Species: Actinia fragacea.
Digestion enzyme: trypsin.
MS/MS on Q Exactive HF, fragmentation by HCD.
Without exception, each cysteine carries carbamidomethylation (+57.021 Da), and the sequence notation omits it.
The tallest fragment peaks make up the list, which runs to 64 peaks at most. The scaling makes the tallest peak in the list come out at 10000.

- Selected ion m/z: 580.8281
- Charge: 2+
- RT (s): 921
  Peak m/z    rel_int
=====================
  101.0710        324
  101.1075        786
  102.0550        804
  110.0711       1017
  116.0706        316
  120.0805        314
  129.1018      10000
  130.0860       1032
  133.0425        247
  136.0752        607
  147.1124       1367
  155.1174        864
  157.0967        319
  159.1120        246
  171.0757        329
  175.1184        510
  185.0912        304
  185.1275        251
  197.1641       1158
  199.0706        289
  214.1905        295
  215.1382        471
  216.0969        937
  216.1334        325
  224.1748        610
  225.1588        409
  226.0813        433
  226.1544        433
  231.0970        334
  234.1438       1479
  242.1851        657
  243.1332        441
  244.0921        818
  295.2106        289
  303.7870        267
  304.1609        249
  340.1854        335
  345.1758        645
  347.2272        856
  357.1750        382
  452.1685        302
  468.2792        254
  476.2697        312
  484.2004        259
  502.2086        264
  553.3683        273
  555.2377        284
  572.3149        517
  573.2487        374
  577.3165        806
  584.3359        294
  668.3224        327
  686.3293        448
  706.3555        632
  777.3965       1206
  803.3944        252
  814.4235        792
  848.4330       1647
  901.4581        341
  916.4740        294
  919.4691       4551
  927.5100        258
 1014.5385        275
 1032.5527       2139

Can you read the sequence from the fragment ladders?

The neutral mass is 1159.642 Da for the 2+ precursor at m/z 580.8281.

y ladder as read from the C-terminus, with water plus a proton (19.018) as the base:
y1 147.1124: +128.0946 = K
y2 234.1438: +87.0314 = S
y3 347.2272: +113.0834 = L/I
y4 476.2697: +129.0425 = E
y(n) 919.4691: +443.1994 = unidentified residues
y(n) 1032.5527: +113.0836 = L/I
Intact peptide (MH+) less the final y ion: 128.10 = K

Beginning at a proton (1.007), read the b ions from the N-terminus:
b2 242.1851: +241.1778 = possibly K + L/I
b(n) 814.4235: +572.2384 = unidentified residues
b(n) 927.5100: +113.0865 = L/I
b(n) 1014.5385: +87.0285 = S
From the final b ion to the whole peptide (MH+ minus water): 128.10 = K

Sequence with mass gaps: KL[443.1994]ELSK. L = Leu or Ile.

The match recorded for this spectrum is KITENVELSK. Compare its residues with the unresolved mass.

The gap of 443.1994 is TENV, calculated 443.202.
Peptide mass: 1159.645 Da (calculated).

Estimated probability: 98%
Peaks accounted for: 101.1075 is a1, 102.0550 is imm E, 129.1018 is y1-H2O, 130.0860 is y1-NH3, 147.1124 is y1, 214.1905 is a2, 216.1334 is y2-H2O, 224.1748 is b2-H2O, 225.1588 is b2-NH3, 234.1438 is y2, 242.1851 is b2, 347.2272 is y3, 476.2697 is y4, 572.3149 is precursor-NH3^2, 814.4235 is b7, 901.4581 is y8-H2O, 919.4691 is y8, 927.5100 is b8, 1014.5385 is b9, 1032.5527 is y9